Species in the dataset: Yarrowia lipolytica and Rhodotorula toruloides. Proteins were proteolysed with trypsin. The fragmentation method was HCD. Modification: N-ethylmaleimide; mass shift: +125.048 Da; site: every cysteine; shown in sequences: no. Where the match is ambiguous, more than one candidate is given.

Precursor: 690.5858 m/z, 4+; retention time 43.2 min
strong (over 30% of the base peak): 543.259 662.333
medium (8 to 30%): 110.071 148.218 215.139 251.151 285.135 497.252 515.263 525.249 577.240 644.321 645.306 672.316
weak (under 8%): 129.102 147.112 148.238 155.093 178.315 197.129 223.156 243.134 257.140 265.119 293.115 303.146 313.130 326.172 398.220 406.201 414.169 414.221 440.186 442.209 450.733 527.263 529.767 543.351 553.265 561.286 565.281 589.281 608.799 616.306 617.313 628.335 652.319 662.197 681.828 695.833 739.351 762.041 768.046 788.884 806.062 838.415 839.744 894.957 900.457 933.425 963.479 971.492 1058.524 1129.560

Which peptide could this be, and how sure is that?
ELTNGTSMHLVVSSSSASASNAHGSSIK
Conf.: confident, 99%

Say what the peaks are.
147.112 [y1], 628.335 [y6], 900.457 [y9], 450.733 [y9²⁺], 971.492 [y10], 1058.524 [y11], 529.767 [y11²⁺], 1129.560 [y12], 565.281 [y12²⁺], 608.799 [y13²⁺], 406.201 [y13³⁺], 652.319 [y14²⁺], 695.833 [y15²⁺], 739.351 [y16²⁺], 788.884 [y17²⁺], 838.415 [y18²⁺], 894.957 [y19²⁺], 963.479 [y20²⁺], 768.046 [y24³⁺], 806.062 [y25³⁺], 839.744 [y26³⁺], 243.134 [b2], 616.306 [b6], 129.102 [y1-H2O], 442.209 [y9-NH3²⁺], 326.172 [b3-H2O], 215.139 [a2], 110.071 [imm. H]